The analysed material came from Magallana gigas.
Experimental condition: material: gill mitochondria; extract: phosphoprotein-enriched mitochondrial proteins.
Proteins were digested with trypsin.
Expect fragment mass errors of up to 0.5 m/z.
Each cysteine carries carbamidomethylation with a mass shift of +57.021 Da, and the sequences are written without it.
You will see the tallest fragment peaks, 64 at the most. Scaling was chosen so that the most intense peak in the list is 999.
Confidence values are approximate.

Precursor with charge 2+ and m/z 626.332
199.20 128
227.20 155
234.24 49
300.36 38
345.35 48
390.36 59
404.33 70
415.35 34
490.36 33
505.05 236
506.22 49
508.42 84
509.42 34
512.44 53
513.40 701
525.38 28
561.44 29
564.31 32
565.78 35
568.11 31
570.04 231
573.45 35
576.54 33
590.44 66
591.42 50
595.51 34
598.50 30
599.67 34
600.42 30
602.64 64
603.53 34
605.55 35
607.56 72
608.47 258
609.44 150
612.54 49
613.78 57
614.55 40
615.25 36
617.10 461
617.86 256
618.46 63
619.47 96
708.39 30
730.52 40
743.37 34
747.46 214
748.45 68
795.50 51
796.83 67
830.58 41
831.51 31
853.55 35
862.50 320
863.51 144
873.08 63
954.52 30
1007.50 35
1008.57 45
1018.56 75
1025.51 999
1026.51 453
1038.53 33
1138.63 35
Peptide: ILYDQNTGLSK (0.99)
Modified residues: none
Formula: C55H90N14O19
Monoisotopic mass: 1250.6507 Da
Explained intensity: 61%
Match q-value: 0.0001
Labelled peaks:
* 199.20 = a2
* 227.20 = b2
* 234.24 = y2
* 390.36 = b3
* 404.33 = y4
* 513.40 = y9(2+)
* 570.04 = y10(2+)
* 617.10 = p-H2O(2+)
* 619.47 = y6
* 747.46 = y7 or b6
* 862.50 = y8
* 863.51 = y8+i
* 1007.50 = y9-H2O
* 1008.57 = y9-NH3
* 1018.56 = b9
* 1025.51 = y9
* 1026.51 = y9+i
* 1138.63 = y10